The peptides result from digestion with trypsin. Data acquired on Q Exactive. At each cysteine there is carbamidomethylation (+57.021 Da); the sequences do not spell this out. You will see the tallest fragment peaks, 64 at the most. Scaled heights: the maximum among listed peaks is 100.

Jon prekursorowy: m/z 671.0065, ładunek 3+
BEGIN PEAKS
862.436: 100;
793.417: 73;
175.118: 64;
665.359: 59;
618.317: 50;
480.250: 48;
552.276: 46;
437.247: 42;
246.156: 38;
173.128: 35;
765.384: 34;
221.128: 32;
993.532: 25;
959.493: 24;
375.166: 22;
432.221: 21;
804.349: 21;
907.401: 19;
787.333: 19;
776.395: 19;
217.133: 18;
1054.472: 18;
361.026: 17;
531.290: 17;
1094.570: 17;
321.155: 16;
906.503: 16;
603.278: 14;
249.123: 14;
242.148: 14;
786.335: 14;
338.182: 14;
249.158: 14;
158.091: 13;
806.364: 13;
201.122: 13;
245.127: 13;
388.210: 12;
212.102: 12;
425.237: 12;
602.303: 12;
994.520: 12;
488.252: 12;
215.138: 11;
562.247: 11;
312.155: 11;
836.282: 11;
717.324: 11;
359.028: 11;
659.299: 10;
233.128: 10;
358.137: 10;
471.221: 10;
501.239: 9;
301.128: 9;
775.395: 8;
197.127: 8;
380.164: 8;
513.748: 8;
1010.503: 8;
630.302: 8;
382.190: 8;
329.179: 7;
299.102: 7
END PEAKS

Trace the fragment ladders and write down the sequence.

Precursor record: m/z 671.0065 | charge 3+ | neutral mass 2009.998 Da.

Start at 19.018 (water plus a proton) and follow the y series from the C-terminus:
y1 175.118: +156.100 = R
y2 338.182: +163.064 = Y
y3 437.247: +99.065 = V
y4 552.276: +115.029 = D
y5 665.359: +113.083 = L/I
y6 793.417: +128.058 = Q
y7 906.503: +113.086 = L/I
y8 993.532: +87.029 = S
y9 1094.570: +101.038 = T
Subtract the last y ion from the whole peptide (MH+): 916.43 = an unassigned stretch

b series (read from the N-terminus; start 1.007, a proton):
b2 212.102: +211.095 = a gap (could be N + P, in either order)
b3 375.166: +163.064 = Y
b4 488.252: +113.086 = L/I
b6 717.324: +229.072 = a gap (could be D + N, in either order)
b7 804.349: +87.025 = S

From b 804.349, y 1094.570 and the neutral mass: 113.09 = L/I

From these steps alone: <gap 211.095>YL<gap 229.072>SLTSLQLDVYR. Mass does not tell L from I, so L stands for either.

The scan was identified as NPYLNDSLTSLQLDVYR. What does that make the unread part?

The gap of 211.095 is NP, calculated 211.096.
The gap of 229.072 is ND, calculated 229.070.
Peptide mass: 2010.006 Da (calculated).

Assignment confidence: 0.99
Ions assigned:
  793.417 y6
  175.118 y1
  665.359 y5
  552.276 y4
  437.247 y3
  173.128 internal SL-CO
  993.532 y8
  375.166 b3
  804.349 b7
  787.333 b7-NH3
  776.395 y6-NH3
  1094.570 y9
  321.155 y2-NH3
  906.503 y7
  603.278 internal PYLND
  242.148 internal LQ
  786.335 b7-H2O
  338.182 y2
  158.091 y1-NH3
  201.122 internal SL
  388.210 y6-H2O 2+
  212.102 b2
  488.252 b4
  215.138 internal LT
  717.324 b6
  358.137 b3-NH3
  471.221 b4-NH3
  775.395 y6-H2O
  197.127 internal LT-H2O
  329.179 internal SLQ